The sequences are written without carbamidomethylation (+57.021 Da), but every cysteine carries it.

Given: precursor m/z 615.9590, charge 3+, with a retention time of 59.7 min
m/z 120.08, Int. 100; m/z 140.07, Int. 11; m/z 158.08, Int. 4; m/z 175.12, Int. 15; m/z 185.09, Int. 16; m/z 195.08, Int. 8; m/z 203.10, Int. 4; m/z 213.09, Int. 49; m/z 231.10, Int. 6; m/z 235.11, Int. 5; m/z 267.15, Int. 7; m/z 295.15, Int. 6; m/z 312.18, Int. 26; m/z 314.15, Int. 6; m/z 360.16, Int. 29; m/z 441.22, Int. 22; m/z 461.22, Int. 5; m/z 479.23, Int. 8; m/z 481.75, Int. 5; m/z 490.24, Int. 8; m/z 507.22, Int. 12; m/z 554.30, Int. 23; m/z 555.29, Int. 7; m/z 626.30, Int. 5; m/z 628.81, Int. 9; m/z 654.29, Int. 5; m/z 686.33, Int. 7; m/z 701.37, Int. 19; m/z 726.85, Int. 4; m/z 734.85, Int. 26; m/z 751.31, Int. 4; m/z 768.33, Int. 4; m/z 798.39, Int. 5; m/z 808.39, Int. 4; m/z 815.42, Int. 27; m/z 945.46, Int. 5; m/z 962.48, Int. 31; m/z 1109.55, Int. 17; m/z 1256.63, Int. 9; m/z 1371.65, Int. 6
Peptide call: ETFPDFFFNFLEHR (confidence 99%)
Elemental formula: C90H116N20O23
Explained intensity: 85%
Protein: Translin-associated factor X-interacting protein 1 (TSNAXIP1, Q2TAA8)
Location: 415-428
Protein's organism: Homo sapiens
Order not fixed by the main ion series: E1-T2
Labelled peaks: {"Imm-F": 120.08, "b2-H2O": 213.09, "y7": 962.48, "b3-H2O": 360.16, "y6": 815.42, "y11²⁺": 734.85, "y2": 312.18, "y4": 554.30, "y3": 441.22, "y5": 701.37, "y8": 1109.55, "y1": 175.12, "internal-FPDF": 507.22, "y9": 1256.63, "y9²⁺": 628.81, "y11³⁺": 490.24, "internal-FF-CO": 267.15, "y10²⁺": 686.33, "internal-FF": 295.15, "b2": 231.10, "y10": 1371.65, "internal-PDFFF": 654.29, "y7²⁺": 481.75, "y6-NH3": 798.39, "y7-NH3": 945.46, "a2": 203.10, "internal-PDFFFN": 768.33, "y12²⁺": 808.39}

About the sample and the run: Origin (species): Homo sapiens. The protease here was trypsin. The technique used to fragment the peptides was HCD.